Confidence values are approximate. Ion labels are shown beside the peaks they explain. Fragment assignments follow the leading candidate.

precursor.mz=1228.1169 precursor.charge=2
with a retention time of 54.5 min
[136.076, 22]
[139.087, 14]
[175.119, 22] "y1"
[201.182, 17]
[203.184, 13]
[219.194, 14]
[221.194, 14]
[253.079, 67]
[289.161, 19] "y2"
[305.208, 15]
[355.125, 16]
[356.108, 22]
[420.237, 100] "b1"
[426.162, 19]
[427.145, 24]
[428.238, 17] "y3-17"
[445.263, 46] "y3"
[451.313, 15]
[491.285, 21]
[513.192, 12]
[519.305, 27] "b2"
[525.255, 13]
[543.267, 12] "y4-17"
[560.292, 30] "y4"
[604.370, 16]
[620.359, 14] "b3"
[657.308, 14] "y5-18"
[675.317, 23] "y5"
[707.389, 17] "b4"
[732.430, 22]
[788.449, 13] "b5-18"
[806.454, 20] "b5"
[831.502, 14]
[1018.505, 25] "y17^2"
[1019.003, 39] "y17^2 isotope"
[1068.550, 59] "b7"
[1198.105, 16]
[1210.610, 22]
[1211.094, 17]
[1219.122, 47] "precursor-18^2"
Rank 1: [+304.2054]-DVTSVFDILELEDDDRNR
Estimated probability: 0.99
Also possible: n/a
Chemical formula: C97[13C]7H167N28[15N]O39; Mass error: +0.5 ppm; Share of listed intensity explained: 56%; Source protein: Uncharacterized protein (C7M84_004151, A0A423TL94); Protein's organism: Penaeus vannamei; Neutral mass: 2454.219 Da; Stretches of unproven order: F6-D7, I8-D13

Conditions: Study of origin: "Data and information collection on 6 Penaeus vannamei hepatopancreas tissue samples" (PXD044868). The origin of the sample is Penaeus vannamei. Recorded for this sample: material: hepatopancreas; treatment: white spot syndrome virus infection; time: 12 h post infection. The proteins had been digested by trypsin. Source instrument: Q Exactive HF.